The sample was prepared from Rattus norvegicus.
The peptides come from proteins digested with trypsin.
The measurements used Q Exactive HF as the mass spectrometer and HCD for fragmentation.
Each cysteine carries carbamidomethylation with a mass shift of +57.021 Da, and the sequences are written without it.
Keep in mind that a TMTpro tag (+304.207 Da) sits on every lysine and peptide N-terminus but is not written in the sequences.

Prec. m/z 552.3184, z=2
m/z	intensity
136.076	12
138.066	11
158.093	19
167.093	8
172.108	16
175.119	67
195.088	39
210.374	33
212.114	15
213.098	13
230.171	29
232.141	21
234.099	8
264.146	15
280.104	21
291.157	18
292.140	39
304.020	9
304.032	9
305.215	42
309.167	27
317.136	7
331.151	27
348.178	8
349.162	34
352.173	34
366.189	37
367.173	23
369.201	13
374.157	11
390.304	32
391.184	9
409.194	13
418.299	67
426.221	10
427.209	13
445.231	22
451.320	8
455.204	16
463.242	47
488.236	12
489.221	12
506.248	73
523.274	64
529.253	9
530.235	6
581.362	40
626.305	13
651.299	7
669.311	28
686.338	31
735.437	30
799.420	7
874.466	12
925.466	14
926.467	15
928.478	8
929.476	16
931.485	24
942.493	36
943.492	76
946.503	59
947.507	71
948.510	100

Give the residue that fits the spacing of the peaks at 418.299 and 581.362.
The peaks are 163.063 apart, matching tyrosine (Y) with residue mass 163.063.

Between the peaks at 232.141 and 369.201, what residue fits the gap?
Subtraction gives 137.060, which matches the residue mass of histidine (H) (137.059).

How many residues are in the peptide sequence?
It contains 7 residues.

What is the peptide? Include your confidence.
IYPGHGR - near certain

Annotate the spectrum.
175.119 = y1, 232.141 = y2, 369.201 = y3, 426.221 = y4, 523.274 = y5, 686.338 = y6, 418.299 = b1, 581.362 = b2, 735.437 = b4, 158.093 = y1-17, 352.173 = y3-17, 409.194 = y4-17, 506.248 = y5-17, 669.311 = y6-17, 390.304 = a1, 292.140 = int. PGH, 349.162 = int. PGHG, 455.204 = int. YPGH, 136.076 = Y immonium, 305.215 = whole tag

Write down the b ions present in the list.
b1, b2 and b4.